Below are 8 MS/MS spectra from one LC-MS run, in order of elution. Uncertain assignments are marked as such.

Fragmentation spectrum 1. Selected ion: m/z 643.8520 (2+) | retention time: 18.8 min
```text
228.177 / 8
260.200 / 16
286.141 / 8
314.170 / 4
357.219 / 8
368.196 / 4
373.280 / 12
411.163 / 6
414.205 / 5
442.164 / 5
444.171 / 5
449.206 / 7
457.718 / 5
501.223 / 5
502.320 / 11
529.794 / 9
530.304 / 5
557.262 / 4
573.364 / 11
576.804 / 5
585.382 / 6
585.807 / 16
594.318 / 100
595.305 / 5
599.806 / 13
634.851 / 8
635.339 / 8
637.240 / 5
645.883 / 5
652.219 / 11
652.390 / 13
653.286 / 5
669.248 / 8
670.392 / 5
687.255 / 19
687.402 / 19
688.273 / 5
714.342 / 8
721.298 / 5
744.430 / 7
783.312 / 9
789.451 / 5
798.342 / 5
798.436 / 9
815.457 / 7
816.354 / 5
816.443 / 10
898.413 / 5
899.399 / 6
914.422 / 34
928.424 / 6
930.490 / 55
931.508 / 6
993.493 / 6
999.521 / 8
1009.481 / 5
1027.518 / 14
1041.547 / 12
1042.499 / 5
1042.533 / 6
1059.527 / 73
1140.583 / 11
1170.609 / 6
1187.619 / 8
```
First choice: VKENENAELLK [99%]
Elemental formula: C55H95N15O20
Precursor neutral mass: 1285.689 Da
Identified fragments: y2 +LK (260.200), y3 +L (373.280), y4 +E (502.320), y5 +A (573.364), y6 +N (687.402), y7 +E (816.443), y8 +N (930.490), y9 +E (1059.527), y10 +K (1187.619), y10²⁺ (594.318), b3 +VKE (357.219), b6 +NEN (714.342), b8 +AE (914.422), b8²⁺ (457.718), b9 +L (1027.518), b10 +L (1140.583), y7-H2O (798.436), y9-NH3 (1042.499), y10-NH3 (1170.609), y10-NH3²⁺ (585.807), b8-NH3²⁺ (449.206), b9-H2O (1009.481), prec-H2O²⁺ (634.851), prec-NH3²⁺ (635.339), int AEL (314.170), int ENAE (444.171)

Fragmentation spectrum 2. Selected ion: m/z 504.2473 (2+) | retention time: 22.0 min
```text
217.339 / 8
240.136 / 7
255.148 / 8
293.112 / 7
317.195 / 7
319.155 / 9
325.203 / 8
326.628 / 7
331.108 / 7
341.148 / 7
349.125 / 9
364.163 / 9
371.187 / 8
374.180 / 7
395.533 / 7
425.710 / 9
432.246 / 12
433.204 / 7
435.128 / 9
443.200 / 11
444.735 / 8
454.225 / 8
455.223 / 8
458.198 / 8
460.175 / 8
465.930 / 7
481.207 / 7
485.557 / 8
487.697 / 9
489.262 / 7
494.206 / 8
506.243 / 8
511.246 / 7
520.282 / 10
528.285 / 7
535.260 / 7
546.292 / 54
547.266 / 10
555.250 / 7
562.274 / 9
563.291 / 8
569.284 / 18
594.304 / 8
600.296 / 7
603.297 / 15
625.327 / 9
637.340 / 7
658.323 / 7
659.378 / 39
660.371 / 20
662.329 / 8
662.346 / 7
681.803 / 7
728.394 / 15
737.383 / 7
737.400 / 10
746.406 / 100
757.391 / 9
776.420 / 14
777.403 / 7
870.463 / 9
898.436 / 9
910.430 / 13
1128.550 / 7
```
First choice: NM(ox)SLNIDGK [99%]
Elemental formula: C40H70N12O16S
Precursor neutral mass: 1006.480 Da
Identified fragments: y3 +DGK (319.155), y4 +I (432.246), y5 +N (546.292), y6 +L (659.378), y7 +S (746.406), y5-H2O (528.285), y7-H2O (728.394), b3-H2O (331.108)

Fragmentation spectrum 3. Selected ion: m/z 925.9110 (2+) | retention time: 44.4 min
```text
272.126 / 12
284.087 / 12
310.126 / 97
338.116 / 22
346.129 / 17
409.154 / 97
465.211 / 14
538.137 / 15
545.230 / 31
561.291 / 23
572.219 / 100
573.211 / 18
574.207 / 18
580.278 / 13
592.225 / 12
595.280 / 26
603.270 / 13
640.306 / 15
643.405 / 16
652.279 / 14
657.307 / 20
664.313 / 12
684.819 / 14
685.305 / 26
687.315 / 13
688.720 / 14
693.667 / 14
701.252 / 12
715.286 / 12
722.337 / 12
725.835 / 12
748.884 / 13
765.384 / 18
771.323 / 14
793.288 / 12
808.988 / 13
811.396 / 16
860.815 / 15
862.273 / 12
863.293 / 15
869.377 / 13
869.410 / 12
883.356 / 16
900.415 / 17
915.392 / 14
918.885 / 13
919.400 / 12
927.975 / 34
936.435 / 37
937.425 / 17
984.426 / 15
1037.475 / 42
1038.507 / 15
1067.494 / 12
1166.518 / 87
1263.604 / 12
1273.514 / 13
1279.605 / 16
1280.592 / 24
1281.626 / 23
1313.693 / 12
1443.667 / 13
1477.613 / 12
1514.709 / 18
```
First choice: C(pam)YAYIETSSNSADIDK [90%]
Elemental formula: C78H119N19O31S
Precursor neutral mass: 1849.807 Da
Identified fragments: y5 (561.291), y9 (936.435), y10 +T (1037.475), y11 +E (1166.518), y12 +I (1279.605), y12²⁺ (640.306), b2 +C(pam)Y (338.116), b3 +A (409.154), b4 +Y (572.219), b5 +I (685.305), b7 +ET (915.392), y9-NH3 (919.400), b8-H2O (984.426), b11-NH3 (1273.514), a2 (310.126), a5 (657.307)

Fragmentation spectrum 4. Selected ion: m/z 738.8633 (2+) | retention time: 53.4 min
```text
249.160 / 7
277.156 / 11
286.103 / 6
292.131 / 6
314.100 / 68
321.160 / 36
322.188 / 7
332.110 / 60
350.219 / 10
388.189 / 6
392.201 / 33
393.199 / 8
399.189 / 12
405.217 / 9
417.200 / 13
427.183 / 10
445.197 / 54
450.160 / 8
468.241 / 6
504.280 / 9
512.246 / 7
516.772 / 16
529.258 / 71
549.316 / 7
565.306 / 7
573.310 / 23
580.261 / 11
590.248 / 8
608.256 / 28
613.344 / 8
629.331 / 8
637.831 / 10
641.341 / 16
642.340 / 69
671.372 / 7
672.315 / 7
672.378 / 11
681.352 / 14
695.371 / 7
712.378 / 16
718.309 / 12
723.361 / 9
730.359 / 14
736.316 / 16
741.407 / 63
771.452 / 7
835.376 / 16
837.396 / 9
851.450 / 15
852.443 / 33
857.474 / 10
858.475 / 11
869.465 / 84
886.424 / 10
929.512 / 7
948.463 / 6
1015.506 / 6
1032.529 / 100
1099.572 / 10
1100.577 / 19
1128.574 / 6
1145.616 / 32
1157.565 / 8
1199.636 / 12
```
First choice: DSELYQVLHAC(pam)K [99%]
Elemental formula: C64H101N17O21S
Precursor neutral mass: 1475.712 Da
Identified fragments: y2 +C(pam)K (321.160), y3 +A (392.201), y4 +H (529.258), y5 +L (642.340), y6 +V (741.407), y7 +Q (869.465), y8 +Y (1032.529), y8²⁺ (516.772), y9 +L (1145.616), y9²⁺ (573.310), y10²⁺ +E (637.831), y11²⁺ +S (681.352), b3 +DSE (332.110), b4 +L (445.197), b5 +Y (608.256), b6 +Q (736.316), b7 +V (835.376), b8 +L (948.463), y7-NH3 (852.443), y8-NH3 (1015.506), y9-NH3 (1128.574), b3-H2O (314.100), b4-H2O (427.183), b5-H2O (590.248), b6-H2O (718.309), a4 (417.200), a5 (580.261), prec-NH3²⁺ (730.359), int LY-CO (249.160), int LY (277.156), int YQ (292.131), int LHA (322.188), int VLH (350.219), int LYQ (405.217), int LYQV (504.280)

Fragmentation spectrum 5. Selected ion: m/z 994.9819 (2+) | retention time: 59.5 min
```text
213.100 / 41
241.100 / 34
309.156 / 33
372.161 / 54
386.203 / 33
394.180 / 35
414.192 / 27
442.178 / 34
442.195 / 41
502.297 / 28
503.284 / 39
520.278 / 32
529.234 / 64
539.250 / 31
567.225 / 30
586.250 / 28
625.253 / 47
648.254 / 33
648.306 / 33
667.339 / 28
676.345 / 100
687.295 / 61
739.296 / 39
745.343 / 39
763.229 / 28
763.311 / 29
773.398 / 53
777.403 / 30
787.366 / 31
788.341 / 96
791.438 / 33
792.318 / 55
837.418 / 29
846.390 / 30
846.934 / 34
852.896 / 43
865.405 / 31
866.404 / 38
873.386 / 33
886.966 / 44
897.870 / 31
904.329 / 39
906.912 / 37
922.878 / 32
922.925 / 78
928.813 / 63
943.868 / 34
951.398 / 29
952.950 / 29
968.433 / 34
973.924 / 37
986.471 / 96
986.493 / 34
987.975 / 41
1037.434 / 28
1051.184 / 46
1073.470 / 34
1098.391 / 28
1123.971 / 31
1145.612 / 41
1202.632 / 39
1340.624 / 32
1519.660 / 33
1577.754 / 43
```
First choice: SPQTNGTTGVEQIC(pam)VDIR [90%]
Elemental formula: C81H137N25O31S
Precursor neutral mass: 1987.949 Da
Identified fragments: y4 (502.297), y5 +C(pam) (676.345), y9 (1145.612), y10 +G (1202.632), b4 (414.192), b8 (787.366), y3-NH3 (386.203), prec-NH3²⁺ (986.471)

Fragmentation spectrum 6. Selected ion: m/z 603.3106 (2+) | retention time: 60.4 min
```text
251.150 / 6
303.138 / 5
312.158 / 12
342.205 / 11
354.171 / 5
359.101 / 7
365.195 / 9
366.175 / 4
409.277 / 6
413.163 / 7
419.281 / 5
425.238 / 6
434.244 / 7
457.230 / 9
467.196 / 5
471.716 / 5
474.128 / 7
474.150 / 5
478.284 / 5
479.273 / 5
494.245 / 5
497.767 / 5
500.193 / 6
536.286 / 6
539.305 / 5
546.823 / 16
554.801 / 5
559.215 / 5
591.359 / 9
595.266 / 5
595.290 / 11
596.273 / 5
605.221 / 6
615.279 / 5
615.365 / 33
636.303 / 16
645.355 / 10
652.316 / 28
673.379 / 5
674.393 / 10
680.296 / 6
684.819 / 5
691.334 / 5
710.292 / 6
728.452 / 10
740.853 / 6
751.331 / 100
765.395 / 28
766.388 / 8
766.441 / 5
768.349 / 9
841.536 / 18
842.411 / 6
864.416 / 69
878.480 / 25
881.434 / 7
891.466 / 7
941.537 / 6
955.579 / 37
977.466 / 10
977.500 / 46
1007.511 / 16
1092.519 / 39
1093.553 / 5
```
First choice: IDLLDDSC(pam)IK [99%]
Elemental formula: C51H88N12O19S
Precursor neutral mass: 1204.607 Da
Identified fragments: y3 +C(pam)IK (434.244), y5 +DS (636.303), y6 +D (751.331), y7 +L (864.416), y8 +L (977.500), y9 +D (1092.519), b3 +IDL (342.205), int DLLD (457.230)

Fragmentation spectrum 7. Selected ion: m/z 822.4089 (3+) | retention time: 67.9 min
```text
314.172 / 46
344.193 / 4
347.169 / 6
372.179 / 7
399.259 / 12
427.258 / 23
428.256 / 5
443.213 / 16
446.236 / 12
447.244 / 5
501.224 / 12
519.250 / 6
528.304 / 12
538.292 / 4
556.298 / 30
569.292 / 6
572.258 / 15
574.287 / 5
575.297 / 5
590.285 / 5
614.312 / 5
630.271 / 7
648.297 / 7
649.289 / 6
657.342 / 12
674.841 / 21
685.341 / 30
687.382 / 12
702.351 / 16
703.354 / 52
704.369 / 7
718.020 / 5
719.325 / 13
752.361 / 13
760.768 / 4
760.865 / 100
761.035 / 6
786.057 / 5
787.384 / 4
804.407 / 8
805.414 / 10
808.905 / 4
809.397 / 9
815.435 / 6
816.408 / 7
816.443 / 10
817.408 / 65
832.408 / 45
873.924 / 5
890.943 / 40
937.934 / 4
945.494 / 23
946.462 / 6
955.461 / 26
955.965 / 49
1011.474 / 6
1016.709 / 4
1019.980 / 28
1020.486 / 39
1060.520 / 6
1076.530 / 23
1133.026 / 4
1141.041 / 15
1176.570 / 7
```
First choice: no confident match
Precursor neutral mass: 2464.205 Da

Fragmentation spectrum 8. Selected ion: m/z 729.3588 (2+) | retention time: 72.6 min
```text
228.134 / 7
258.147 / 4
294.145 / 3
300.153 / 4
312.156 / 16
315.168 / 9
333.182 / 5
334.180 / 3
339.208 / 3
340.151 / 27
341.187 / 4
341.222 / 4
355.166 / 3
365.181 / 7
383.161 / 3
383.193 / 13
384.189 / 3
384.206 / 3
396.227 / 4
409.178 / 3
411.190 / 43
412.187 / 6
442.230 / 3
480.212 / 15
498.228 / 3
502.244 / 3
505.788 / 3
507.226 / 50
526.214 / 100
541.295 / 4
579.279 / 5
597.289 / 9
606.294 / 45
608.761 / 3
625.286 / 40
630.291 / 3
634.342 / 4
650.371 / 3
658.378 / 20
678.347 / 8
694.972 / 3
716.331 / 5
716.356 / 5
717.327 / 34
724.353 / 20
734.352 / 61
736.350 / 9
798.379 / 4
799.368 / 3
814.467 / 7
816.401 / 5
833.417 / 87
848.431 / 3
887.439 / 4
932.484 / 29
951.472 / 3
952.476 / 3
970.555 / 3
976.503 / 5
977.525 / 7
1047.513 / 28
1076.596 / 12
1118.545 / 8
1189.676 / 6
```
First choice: (pyro)-QDLADVVQVC(pam)EGK [99%]
Elemental formula: C61H100N16O23S
Precursor neutral mass: 1456.703 Da
Identified fragments: y3 +EGK (333.182), y4 +C(pam) (507.226), y5 +V (606.294), y6 +Q (734.352), y7 +V (833.417), y8 +V (932.484), y9 +D (1047.513), y10 +A (1118.545), b3 +(pyro)-QDL (340.151), b4 +A (411.190), b5 +D (526.214), b6 +V (625.286), b7 +V (724.353), b9 +QV (951.472), y3-H2O (315.168), y6-H2O (716.331), y6-NH3 (717.327), y7-NH3 (816.401), a3 (312.156), a4 (383.193), a6 (597.289), int VQ (228.134), int DVVQ (442.230), b9 iso1 (952.476)

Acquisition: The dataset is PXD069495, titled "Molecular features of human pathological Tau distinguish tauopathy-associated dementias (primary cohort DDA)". Sample: Homo sapiens. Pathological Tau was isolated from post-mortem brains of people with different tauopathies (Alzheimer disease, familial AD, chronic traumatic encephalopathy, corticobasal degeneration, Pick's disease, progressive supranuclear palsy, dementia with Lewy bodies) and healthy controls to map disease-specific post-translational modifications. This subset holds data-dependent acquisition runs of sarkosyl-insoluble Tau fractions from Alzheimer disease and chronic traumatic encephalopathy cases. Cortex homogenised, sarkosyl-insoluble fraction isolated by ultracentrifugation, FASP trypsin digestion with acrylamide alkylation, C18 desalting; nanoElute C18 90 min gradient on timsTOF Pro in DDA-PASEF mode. Recorded for this sample: material: cerebral cortex; clinical group: chronic traumatic encephalopathy; extract: sarkosyl-insoluble fraction. Cleaved with trypsin. Mass spectrometer used: timsTOF Pro.